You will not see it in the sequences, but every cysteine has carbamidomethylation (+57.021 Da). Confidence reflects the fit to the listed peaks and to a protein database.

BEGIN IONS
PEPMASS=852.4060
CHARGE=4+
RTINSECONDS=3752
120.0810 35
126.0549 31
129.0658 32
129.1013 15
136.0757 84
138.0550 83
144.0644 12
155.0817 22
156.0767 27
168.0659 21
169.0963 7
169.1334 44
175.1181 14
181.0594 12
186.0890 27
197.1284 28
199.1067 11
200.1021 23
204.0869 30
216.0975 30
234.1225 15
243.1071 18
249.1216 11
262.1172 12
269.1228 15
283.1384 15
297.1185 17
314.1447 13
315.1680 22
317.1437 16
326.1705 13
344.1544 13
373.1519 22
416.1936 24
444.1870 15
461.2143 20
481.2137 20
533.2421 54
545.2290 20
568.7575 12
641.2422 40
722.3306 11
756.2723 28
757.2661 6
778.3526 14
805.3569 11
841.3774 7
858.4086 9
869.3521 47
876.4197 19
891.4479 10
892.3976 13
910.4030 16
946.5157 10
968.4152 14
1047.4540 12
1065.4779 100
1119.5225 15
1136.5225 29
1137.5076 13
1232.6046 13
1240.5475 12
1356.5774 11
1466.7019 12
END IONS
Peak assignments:
156.08 y1
243.11 y2
344.15 y3
481.21 y4
641.24 y5
756.27 y6
869.35 y7
968.42 y8
1065.48 y9
533.24 y9^2
1136.52 y10
568.76 y10^2
1356.58 y12
129.07 b2
200.10 b3
314.14 b4
461.21 b5
876.42 b9
1047.45 y9-H2O
297.12 b4-NH3
444.19 b5-NH3
545.23 b6-NH3
858.41 b9-H2O
1466.70 b14-H2O
155.08 internal-PG
169.10 internal-AP
169.13 internal-PV-CO
197.13 internal-PV
216.10 internal-SQ
234.12 internal-NF-CO
249.12 internal-FT
262.12 internal-NF
283.14 internal-PGQ
315.17 internal-SQV
317.14 internal-TSQ
722.33 internal-PVLDCH
120.08 F immonium
136.08 Y immonium
Putative peptide: GAANFTSQVIIMNHPGQIGNGYAPVLDCHTSH
Confidence: very high
Monoisotopic mass: 3405.5983 Da
Precursor mass error: -1.0 ppm
Intensity explained: 67%
Order taken from the database: G1-A2, T6-V9, I10-N20, G21-Y22

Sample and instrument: The material is from Arabidopsis thaliana. Sample conditions: material: seedlings; time: 10 days growth; medium: liquid half-strength Murashige and Skoog with 1% sucrose; extract: microsomal fraction, anti-GFP immunoprecipitation. The protein sample was treated with trypsin for digestion. The instrument in this experiment was Q Exactive HF; ions were fragmented by HCD.